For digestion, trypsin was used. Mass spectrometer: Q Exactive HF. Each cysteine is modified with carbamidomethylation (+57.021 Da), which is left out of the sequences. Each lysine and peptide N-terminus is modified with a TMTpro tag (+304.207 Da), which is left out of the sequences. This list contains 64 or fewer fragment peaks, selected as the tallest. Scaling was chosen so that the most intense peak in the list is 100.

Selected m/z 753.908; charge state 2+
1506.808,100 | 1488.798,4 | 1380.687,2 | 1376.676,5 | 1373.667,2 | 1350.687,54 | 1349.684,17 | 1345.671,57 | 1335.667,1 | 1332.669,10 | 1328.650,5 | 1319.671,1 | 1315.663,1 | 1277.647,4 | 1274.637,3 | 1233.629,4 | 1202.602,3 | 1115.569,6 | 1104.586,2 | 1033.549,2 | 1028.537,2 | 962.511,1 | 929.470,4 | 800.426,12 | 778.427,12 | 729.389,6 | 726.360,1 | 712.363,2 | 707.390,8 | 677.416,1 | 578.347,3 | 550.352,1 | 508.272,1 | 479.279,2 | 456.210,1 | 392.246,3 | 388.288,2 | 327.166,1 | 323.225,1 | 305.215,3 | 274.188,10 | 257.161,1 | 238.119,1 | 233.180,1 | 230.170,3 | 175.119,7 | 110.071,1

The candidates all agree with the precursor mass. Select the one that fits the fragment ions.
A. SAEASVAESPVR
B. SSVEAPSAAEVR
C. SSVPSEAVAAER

SSVEAPSAAEVR (B).

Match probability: 99%
Interpreted peaks:
y1	175.119
y2	274.188
y7	729.389
y8	800.426
y9	929.470
y10	1028.537
y11	1115.569
b1	392.246
b2	479.279
b3	578.347
b4	707.390
b5	778.427
b7	962.511
b8	1033.549
b9	1104.586
b10	1233.629
y2-17	257.161
y7-17	712.363
a3	550.352
precursor	1506.808
APSA internal	327.166
PSAAE internal	456.210
whole tag	305.215